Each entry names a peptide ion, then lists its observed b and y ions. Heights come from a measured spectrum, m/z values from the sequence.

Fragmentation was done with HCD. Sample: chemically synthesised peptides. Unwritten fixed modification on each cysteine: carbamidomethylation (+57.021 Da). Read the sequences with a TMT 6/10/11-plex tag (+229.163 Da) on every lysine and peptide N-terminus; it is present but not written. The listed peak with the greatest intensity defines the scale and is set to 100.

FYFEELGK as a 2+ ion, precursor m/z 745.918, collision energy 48
376.276, 16% y(1)+
377.239, 100% b(1)+
433.297, 34% y(2)+
540.302, 42% b(2)+
546.381, 14% y(3)+
675.424, 5% y(4)+
687.370, 16% b(3)+
804.466, 3% y(5)+
816.413, 18% b(4)+
945.456, 7% b(5)+
951.535, 2% y(6)+

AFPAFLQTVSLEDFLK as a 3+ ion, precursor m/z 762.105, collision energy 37
301.207, 5% b(1)+
376.276, 62% y(1)+
448.276, 21% b(2)+
489.360, 33% y(2)+
616.366, 43% b(4)+
636.428, 28% y(3)+
751.455, 27% y(4)+
763.434, 100% b(5)+
876.518, 47% b(6)+
880.498, 26% y(5)+
993.582, 10% y(6)+
1004.577, 14% b(7)+
1080.614, 29% y(7)+
1105.624, 6% b(8)+
1179.682, 7% y(8)+
1280.730, 3% y(9)+

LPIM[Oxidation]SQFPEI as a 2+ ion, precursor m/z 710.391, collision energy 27
261.145, 3% y(2)+
343.254, 5% b(1)+
358.197, 100% y(3)+
505.266, 14% y(4)+
553.391, 5% b(3)+
700.427, 7% b(4)+
787.459, 4% b(5)+
915.517, 28% b(6)+
1062.586, 78% b(7)+
1288.681, 1% b(9)+